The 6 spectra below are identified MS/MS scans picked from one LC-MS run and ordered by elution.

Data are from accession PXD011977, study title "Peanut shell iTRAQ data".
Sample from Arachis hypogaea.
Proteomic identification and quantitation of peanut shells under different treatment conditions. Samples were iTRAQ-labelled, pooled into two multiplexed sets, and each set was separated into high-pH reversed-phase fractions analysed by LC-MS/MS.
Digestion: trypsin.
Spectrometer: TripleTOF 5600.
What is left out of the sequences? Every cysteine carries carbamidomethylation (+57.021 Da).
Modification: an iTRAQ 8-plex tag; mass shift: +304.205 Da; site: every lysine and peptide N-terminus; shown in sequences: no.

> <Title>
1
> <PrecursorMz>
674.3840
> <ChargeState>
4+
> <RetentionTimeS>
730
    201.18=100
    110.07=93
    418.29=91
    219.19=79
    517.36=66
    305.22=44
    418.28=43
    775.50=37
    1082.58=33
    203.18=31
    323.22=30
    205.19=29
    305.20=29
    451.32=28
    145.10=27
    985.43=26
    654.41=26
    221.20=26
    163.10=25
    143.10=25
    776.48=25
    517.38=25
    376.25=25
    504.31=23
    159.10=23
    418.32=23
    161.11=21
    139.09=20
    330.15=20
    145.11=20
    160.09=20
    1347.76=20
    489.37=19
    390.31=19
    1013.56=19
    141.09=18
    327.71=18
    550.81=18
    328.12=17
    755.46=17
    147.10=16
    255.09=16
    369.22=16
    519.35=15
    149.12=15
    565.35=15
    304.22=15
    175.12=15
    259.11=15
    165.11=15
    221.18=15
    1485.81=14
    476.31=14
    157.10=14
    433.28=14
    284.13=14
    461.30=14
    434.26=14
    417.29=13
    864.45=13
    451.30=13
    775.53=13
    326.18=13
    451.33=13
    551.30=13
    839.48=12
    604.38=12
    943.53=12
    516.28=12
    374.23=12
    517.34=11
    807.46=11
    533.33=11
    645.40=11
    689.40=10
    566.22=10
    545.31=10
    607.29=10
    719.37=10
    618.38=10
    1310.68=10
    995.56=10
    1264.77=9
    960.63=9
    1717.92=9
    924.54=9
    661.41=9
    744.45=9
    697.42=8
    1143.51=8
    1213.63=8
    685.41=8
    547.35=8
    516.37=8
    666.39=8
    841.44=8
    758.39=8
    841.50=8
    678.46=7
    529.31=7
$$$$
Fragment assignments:
110.07,imm(H)
327.71,b3++
390.31,a1
418.29,b1
451.32,y1
489.37,a2
517.36,b2
547.35,y2-H2O
565.35,y2
618.38,int QGK
654.41,b3
661.41,y3-NH3
755.46,b4
775.50,y4
841.50,y10++
995.56,b6-H2O
1013.56,b6
1082.58,b7-H2O
1213.63,b8-H2O
1347.76,precursor++
Best candidate: IVHTEESMAQGKPINK
Confidence: 0.99
Elemental formula: C97[13C]21H200N31[15N]3O34S; From protein: Glycine-rich protein (Ahy_B05g077971, A0A444Z604); Precursor neutral mass: 2693.507 Da; Order taken from the database: S7-K12, P13-I14

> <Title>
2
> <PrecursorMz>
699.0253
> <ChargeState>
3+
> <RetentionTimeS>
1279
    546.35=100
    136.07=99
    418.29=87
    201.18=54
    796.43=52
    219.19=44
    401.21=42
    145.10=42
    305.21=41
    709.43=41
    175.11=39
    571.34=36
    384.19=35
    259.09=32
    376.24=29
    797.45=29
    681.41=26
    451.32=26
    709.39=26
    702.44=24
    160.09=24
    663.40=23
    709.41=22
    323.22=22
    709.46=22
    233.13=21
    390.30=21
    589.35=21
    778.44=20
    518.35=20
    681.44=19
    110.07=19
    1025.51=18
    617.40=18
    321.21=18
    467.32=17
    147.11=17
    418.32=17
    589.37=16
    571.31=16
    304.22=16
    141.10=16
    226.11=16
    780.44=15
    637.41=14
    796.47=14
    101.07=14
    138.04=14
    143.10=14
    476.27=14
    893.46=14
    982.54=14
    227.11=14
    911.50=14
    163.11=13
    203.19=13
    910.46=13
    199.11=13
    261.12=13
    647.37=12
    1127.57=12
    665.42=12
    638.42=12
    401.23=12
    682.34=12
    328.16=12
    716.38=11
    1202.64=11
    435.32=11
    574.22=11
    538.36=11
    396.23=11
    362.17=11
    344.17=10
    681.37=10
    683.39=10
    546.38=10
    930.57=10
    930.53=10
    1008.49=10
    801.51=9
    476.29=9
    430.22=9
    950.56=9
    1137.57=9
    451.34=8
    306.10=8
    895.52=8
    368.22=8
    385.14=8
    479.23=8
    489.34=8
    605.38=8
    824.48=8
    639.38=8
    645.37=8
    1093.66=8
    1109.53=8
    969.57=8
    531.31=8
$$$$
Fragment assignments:
136.07,imm(Y)
305.21,intact tag
362.17,int PYT
384.19,y3-NH3
390.30,a1
401.21,y3
418.29,b1
518.35,a2
546.35,b2
571.31,y5
681.37,y6-H2O
681.41,a3
682.34,y6-NH3
709.43,b3
778.44,y7-H2O
796.43,y7
893.46,y8-NH3
910.46,y8
1008.49,y9-NH3
1025.51,y9
1109.53,y10-NH3
Best candidate: LQYPYTDNPQGLPER
Confidence: 0.99
Elemental formula: C87[13C]7H143N24[15N]O29; Precursor neutral mass: 2094.054 Da; Order taken from the database: P4-T6, P9-Q10, G11-L12, P13-R15

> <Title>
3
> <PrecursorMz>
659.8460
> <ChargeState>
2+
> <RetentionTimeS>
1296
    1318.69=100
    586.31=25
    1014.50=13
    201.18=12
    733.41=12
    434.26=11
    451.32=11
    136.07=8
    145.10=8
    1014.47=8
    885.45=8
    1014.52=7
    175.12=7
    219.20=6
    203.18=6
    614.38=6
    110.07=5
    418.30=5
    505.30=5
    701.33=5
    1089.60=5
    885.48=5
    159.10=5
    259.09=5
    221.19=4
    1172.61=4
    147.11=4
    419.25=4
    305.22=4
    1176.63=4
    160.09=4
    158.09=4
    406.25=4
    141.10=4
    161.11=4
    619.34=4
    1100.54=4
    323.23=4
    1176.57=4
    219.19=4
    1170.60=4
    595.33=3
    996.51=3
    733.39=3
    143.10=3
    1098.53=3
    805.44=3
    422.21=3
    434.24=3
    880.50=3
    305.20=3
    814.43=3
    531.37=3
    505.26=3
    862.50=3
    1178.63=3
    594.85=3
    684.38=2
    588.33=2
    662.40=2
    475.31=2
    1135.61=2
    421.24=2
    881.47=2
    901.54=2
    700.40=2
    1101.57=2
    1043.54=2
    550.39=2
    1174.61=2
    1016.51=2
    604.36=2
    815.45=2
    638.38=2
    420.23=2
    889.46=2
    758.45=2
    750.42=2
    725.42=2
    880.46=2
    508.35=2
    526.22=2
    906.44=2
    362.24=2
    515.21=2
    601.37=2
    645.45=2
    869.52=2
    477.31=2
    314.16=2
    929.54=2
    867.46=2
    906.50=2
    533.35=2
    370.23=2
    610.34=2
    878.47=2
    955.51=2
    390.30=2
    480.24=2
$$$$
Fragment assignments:
158.09,y1-NH3
422.21,y3-NH3
434.26,b1
477.31,a2
505.30,b2
586.31,y4
701.33,y5
733.41,b4
814.43,y6
867.46,y7-H2O
880.46,b5
881.47,b5 isotope
885.45,y7
1043.54,b6
1318.69,precursor
Best candidate: EALDFYTR
Confidence: 0.98
Elemental formula: C53[13C]7H91N14[15N]O18; Precursor neutral mass: 1317.677 Da; Order taken from the database: T7-R8

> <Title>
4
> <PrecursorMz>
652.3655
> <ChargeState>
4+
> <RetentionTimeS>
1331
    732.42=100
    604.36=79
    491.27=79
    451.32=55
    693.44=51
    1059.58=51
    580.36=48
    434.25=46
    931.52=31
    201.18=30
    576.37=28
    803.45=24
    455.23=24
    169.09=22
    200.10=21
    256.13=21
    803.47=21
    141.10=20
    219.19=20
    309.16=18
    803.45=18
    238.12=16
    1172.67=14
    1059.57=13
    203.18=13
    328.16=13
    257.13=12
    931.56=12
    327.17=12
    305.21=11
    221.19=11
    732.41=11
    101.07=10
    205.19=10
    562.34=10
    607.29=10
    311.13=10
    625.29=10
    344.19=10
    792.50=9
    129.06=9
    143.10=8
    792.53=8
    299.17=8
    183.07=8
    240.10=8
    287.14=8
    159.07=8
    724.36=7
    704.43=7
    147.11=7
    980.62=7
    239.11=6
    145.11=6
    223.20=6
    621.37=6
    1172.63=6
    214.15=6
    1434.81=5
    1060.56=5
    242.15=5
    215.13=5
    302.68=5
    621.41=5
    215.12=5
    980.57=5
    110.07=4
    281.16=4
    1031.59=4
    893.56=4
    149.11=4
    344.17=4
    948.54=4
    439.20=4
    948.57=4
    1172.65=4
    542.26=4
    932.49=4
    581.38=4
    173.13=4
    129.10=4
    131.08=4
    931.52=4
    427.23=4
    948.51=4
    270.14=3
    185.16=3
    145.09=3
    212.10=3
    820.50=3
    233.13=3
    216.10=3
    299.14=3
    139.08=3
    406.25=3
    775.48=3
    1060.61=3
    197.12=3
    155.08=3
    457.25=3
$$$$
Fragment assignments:
200.10,int QA
214.15,int LQ-CO
216.10,int QS
238.12,int PAS-H2O
242.15,int LQ
256.13,int PAS
257.13,int QQ
287.14,int SAQ
299.17,int GLQ
327.17,int PASA
406.25,a1
434.25,b1
451.32,y1
455.23,int PASAQ
491.27,b2
542.26,int PASAQS
576.37,a3
580.36,y2
604.36,b3
693.44,y3
732.42,b4
775.48,y4-NH3
792.50,y4
803.45,b5
893.56,y5
931.52,b6
1059.57,b7
1172.65,b8
1434.81,y11
Best candidate: EGLQAQQIPASAQSTVLEK
Confidence: 0.99
Elemental formula: C99[13C]14H192N30[15N]2O37; Precursor neutral mass: 2605.433 Da; Order taken from the database: P9-S14

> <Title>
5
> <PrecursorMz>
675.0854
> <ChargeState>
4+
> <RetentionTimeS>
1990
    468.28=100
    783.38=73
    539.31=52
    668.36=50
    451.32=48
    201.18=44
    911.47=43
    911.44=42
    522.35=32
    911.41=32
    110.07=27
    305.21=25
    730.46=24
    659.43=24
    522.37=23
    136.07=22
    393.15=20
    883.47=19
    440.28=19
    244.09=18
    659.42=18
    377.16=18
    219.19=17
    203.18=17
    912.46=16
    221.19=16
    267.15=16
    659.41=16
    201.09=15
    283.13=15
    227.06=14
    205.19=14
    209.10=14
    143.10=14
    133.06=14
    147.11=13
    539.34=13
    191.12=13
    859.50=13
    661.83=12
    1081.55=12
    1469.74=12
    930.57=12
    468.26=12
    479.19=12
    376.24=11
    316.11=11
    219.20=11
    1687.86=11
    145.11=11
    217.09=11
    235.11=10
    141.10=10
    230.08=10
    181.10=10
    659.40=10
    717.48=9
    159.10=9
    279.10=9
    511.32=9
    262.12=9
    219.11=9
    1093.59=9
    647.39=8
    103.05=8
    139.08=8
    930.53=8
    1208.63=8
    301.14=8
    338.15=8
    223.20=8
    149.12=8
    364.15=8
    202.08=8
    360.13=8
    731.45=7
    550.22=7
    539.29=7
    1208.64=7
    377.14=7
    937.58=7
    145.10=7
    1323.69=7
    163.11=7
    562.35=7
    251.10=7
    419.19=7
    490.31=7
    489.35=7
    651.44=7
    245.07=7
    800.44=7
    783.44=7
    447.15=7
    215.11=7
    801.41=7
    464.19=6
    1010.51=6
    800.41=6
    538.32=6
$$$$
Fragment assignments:
110.07,imm(H)
316.11,int AED
338.15,int EAH
364.15,int YAE
440.28,a1
451.32,y1
468.28,b1
511.32,a2
522.35,y2
539.31,b2
659.41,y3
661.83,y9++
668.36,b3
730.46,y4
783.38,b4
859.50,y5
911.44,b5
930.53,y6
1010.51,b6
1081.55,b7
1093.59,y7
1208.63,y8
1469.74,y10
1687.86,y12
Best candidate: YAEDQVAFFNDYAEAHAK
Confidence: 0.99
Elemental formula: C109[13C]14H177N29[15N]2O37; Precursor neutral mass: 2696.312 Da; Order taken from the database: none

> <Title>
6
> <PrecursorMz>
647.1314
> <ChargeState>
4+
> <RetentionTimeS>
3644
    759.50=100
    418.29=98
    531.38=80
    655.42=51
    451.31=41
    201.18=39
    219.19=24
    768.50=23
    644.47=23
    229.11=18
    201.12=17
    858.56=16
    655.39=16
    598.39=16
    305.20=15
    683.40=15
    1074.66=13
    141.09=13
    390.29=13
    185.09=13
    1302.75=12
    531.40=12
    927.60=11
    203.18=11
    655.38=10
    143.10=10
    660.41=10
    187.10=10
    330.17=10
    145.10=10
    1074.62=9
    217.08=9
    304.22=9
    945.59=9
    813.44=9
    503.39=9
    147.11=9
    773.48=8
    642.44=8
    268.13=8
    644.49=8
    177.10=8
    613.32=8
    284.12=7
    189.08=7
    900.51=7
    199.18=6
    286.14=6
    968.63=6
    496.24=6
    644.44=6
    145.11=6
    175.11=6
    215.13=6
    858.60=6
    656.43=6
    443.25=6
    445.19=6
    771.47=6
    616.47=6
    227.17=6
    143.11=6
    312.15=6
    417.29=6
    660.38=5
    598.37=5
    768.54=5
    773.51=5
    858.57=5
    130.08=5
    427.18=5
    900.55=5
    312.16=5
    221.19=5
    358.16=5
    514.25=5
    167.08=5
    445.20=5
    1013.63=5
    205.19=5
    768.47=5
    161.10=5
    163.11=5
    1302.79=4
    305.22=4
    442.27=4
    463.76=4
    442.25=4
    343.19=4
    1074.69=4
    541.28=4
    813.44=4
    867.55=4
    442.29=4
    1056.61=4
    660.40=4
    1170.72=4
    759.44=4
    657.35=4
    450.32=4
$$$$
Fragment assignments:
227.17,int LI
312.16,int SEI-H2O
330.17,int SEI
358.16,int EID
418.29,b1
443.25,int IDLT
451.31,y1
503.39,a2
531.38,b2
598.39,y2
616.47,a3
644.47,b3
655.42,y3
759.50,b4
768.50,y4
858.56,b5
867.55,y5
945.59,b6
1056.61,b7-H2O
1074.62,b7
1170.72,y8
1302.75,b9
Best candidate: ILIDVSEIDLTTTVLGFK
Confidence: 0.99
Elemental formula: C105[13C]14H201N25[15N]2O35; Precursor neutral mass: 2584.496 Da; Order taken from the database: I8-D9